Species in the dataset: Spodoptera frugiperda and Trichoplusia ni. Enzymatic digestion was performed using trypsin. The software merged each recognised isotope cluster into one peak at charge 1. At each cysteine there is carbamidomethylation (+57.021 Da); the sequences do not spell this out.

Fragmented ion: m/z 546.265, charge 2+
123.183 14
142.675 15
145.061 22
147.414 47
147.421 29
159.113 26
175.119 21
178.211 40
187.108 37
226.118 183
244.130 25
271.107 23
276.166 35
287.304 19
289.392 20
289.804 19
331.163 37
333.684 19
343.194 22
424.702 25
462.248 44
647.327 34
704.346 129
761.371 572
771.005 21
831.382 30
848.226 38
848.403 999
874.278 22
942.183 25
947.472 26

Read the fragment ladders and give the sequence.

The precursor has m/z 546.265 and charge 2+, which gives a neutral mass of 1090.515 Da.

y series, C-terminal residue first, counted from water plus a proton (19.018):
y1 175.119: +156.101 = R
y2 276.166: +101.047 = T
y3 462.248: +186.082 = W
y5 647.327: +185.079 = perhaps A + N, or G + Q (order unknown)
y6 704.346: +57.019 = G
y7 761.371: +57.025 = G
y8 848.403: +87.032 = S
y9 947.472: +99.069 = V
Mass difference, last y ion to MH+: 144.05 = perhaps G + S (order unknown)

The b series goes from the N-terminus, and its starting value is a proton (1.007):
b2 145.061: +144.054 = perhaps G + S (order unknown)
b3 244.130: +99.069 = V
b4 331.163: +87.033 = S

That gives [144.054 Da]VSGG[185.079 Da]WTR; these steps do not settle the rest.

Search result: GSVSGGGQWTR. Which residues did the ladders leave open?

144.054: GS, 144.053 by calculation
185.079: GQ, 185.080 by calculation
The whole peptide comes to 1090.516 Da, against 1090.515 measured.

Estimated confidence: confident
Marked peaks:
| m/z | ion |
|---|---|
| 175.119 | y1 +R |
| 276.166 | y2 +T |
| 462.248 | y3 +W |
| 647.327 | y5 +GQ |
| 704.346 | y6 +G |
| 761.371 | y7 +G |
| 848.403 | y8 +S |
| 424.702 | y8(2+) |
| 947.472 | y9 +V |
| 145.061 | b2 +GS |
| 244.130 | b3 +V |
| 331.163 | b4 +S |
| 831.382 | y8-NH3 |
| 226.118 | b3-H2O |
| 159.113 | int SV-CO |
| 187.108 | int SV |